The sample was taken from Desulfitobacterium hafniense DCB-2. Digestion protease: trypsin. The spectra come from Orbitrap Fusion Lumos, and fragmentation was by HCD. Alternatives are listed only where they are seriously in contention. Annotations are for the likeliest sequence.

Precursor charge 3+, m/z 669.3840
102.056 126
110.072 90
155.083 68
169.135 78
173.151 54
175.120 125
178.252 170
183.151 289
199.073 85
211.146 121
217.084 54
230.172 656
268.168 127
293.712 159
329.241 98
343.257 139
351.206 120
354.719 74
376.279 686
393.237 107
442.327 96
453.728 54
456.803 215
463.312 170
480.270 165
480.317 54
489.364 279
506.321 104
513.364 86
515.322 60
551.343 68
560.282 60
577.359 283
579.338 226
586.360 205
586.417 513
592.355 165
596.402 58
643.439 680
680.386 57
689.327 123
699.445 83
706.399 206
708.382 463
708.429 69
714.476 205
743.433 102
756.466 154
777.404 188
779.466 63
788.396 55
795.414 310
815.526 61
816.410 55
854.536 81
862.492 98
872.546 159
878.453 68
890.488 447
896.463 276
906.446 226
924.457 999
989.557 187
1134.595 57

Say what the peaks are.
376.279 y1 +K[TMT6plex]; 489.364 y2 +L; 586.417 y3 +P; 293.712 y3(2+); 643.439 y4 +G; 714.476 y5 +A; 815.526 y6 +T; 872.546 y7 +G; 393.237 b1 +[TMT6plex]-Y; 480.270 b2 +S; 579.338 b3 +V; 708.382 b4 +E; 795.414 b5 +S; 924.457 b6 +E; 1134.595 b8 +PL; 854.536 y7-H2O; 777.404 b5-H2O; 906.446 b6-H2O; 551.343 a3; 680.386 a4; 896.463 a6; 155.083 internal-GP; 183.151 internal-PL-CO; 199.073 internal-ES-H2O; 211.146 internal-PL; 217.084 internal-ES; 268.168 internal-PLG; 102.056 imm E; 230.172 whole tag

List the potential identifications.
{"[TMT6plex]-YSVESEPLGTAGPLK[TMT6plex]": 0.99}
Looks chimeric with: [TMT6plex]-WVALGM[Oxidation]TNTVEEAANR, 3+, precursor 669.68. Ions: 175.120 y1; 515.322 b2; 560.282 y5; 586.360 b3; 689.327 y6; 699.445 b4; 756.466 b5; 788.396 y7